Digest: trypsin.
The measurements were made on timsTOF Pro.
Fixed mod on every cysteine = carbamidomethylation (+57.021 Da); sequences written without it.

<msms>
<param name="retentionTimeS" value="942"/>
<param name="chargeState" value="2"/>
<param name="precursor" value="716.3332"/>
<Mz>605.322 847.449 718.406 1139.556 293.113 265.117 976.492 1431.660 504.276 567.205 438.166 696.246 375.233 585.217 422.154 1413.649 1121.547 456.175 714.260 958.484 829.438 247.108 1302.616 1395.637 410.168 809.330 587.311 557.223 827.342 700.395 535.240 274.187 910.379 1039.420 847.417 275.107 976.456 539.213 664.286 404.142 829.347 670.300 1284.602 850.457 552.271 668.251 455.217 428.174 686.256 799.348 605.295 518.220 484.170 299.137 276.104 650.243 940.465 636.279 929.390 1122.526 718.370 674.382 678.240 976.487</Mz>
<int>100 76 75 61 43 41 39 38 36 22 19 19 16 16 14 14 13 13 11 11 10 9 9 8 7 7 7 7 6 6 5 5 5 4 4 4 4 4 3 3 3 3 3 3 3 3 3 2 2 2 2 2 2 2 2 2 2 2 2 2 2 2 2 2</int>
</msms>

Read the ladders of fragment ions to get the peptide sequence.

The uncharged mass of the precursor at m/z 716.3332 (2+) is 1430.652 Da.

y ladder (C-terminus first), start = water + proton (19.018):
y2 274.187: +255.169 = maybe R + V; order not shown
y3 375.233: +101.046 = T
y4 504.276: +129.043 = E
y5 605.322: +101.046 = T
y6 718.406: +113.084 = L/I
y7 847.449: +129.043 = E
y8 976.492: +129.043 = E
y9 1139.556: +163.064 = Y
y10 1302.616: +163.060 = Y
Step from the last y ion to MH+: 129.04 = E

With a proton (1.007) as the starting point, the b ladder from the N-terminus reads:
b2 293.113: +292.106 = maybe E + Y; order not shown
b3 456.175: +163.062 = Y
b4 585.217: +129.042 = E
b5 714.260: +129.043 = E
b6 827.342: +113.082 = L/I

Result: EYYEELTET(255.169 Da), incomplete where a mass is shown. Mass does not tell L from I, so L stands for either.

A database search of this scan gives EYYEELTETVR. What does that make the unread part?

255.169 = VR (calculated 255.170)
The peptide's calculated mass is 1430.657 Da.

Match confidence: 99%
What each peak is:
  265.117 a2
  274.187 y2
  293.113 b2
  375.233 y3
  404.142 YEE-H2O internal
  422.154 YEE internal
  438.166 b3-H2O
  456.175 b3
  504.276 y4
  535.240 YEEL internal
  557.223 a4
  567.205 b4-H2O
  585.217 b4
  587.311 y5-H2O
  605.322 y5
  696.246 b5-H2O
  700.395 y6-H2O
  714.260 b5
  718.406 y6
  799.348 a6
  809.330 b6-H2O
  827.342 b6
  829.438 y7-H2O
  847.449 y7
  910.379 b7-H2O
  958.484 y8-H2O
  976.492 y8
  1039.420 b8-H2O
  1121.547 y9-H2O
  1122.526 y9-NH3
  1139.556 y9
  1284.602 y10-H2O
  1302.616 y10
  1431.660 parent